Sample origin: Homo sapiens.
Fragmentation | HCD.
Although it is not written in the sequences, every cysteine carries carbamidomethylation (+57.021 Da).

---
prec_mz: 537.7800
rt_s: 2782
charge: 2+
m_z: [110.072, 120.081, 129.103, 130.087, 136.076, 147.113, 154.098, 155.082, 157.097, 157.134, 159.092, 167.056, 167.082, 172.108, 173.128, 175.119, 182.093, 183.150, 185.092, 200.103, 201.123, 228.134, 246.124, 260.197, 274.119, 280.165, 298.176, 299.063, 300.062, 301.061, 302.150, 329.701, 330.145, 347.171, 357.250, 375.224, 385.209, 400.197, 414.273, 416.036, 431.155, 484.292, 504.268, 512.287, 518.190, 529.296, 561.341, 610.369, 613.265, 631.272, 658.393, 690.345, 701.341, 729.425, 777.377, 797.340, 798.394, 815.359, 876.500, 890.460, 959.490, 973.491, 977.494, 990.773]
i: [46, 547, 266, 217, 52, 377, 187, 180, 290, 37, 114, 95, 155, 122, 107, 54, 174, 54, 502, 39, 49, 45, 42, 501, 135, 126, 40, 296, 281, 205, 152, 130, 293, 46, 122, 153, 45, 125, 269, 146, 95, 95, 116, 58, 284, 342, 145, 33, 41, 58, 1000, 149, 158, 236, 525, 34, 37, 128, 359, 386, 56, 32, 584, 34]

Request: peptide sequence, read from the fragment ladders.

Charge 2+ and m/z 537.7800 put the neutral mass of the precursor at 1073.545 Da.

y series read C-terminus first; origin at water plus a proton (19.018):
y1 147.113: +128.095 = K
y2 260.197: +113.084 = L/I
y3 375.224: +115.027 = D
y4 504.268: +129.044 = E
y5 690.345: +186.077 = W
y6 777.377: +87.032 = S
y7 890.460: +113.083 = L/I
y8 977.494: +87.034 = S
Beyond the last y ion, up to the whole peptide (MH+): 97.06 = P

b series, N-terminal residue first, counted from a proton (1.007):
b2 185.092: +184.085 = possibly P + S
b3 298.176: +113.084 = L/I
b4 385.209: +87.033 = S
b 815.359: +430.150 = a gap, left open
From the end of the b ladder to the whole peptide (MH+, less water): 241.18 = possibly K + L/I

Peptide: PSISWEDIK | calculated mass: 1073.539 Da. Note that the steps do not separate L from I.

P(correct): 99%
Annotated peaks:
y1-H2O	129.103
y1-NH3	130.087
y1	147.113
a2	157.097
imm(W)	159.092
b2-H2O	167.082
b2	185.092
y2	260.197
b3-H2O	280.165
b3	298.176
y3	375.224
b4	385.209
internal WED	431.155
y4	504.268
internal SWED	518.190
y5	690.345
y6	777.377
b7-H2O	797.340
b7	815.359
y7	890.460
y8-H2O	959.490
y8	977.494